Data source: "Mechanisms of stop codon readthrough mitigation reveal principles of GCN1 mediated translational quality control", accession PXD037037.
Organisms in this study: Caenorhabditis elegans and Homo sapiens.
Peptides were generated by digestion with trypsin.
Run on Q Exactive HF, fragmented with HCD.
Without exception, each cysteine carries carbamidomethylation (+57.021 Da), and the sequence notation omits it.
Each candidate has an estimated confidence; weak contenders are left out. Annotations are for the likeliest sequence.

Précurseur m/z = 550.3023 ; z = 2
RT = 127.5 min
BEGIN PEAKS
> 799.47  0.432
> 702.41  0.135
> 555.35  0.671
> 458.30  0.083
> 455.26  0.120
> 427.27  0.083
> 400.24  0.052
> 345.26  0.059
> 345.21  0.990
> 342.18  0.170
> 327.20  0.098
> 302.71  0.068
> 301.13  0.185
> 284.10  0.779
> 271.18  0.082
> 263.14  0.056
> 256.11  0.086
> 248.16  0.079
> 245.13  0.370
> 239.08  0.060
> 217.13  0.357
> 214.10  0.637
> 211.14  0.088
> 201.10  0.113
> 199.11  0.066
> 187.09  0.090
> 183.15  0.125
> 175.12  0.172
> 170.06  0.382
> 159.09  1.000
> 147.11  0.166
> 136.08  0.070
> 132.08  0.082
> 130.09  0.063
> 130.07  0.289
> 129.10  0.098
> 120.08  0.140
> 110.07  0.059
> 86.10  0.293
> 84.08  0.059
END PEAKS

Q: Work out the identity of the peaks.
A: 147.11 (y1 +K); 248.16 (y2 +T); 345.21 (y3 +P); 458.30 (y4 +L); 555.35 (y5 +P); 702.41 (y6 +F); 799.47 (y7 +P); 400.24 (y7^2+); 301.13 (b2 +WN); 129.10 (y1-H2O); 130.09 (y1-NH3); 327.20 (y3-H2O); 284.10 (b2-NH3); 183.15 (int(PL-CO)); 199.11 (int(PT)); 211.14 (int(PL)); 217.13 (int(PF-CO)); 245.13 (int(PF)); 342.18 (int(PFP)); 455.26 (int(PFPL)); 84.08 (Imm-K-NH3); 86.10 (Imm-L/I); 120.08 (Imm-F); 159.09 (Imm-W)

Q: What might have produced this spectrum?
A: WNPFPLPTK (prob. 99%)

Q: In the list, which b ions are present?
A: b2.

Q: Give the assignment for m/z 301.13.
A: m/z 301.13 represents b2, namely the first 2 residues (WN), charge 1+.

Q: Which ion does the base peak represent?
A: That peak, m/z 159.09, is Imm-W: the immonium ion of tryptophan.

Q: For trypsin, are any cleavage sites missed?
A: None.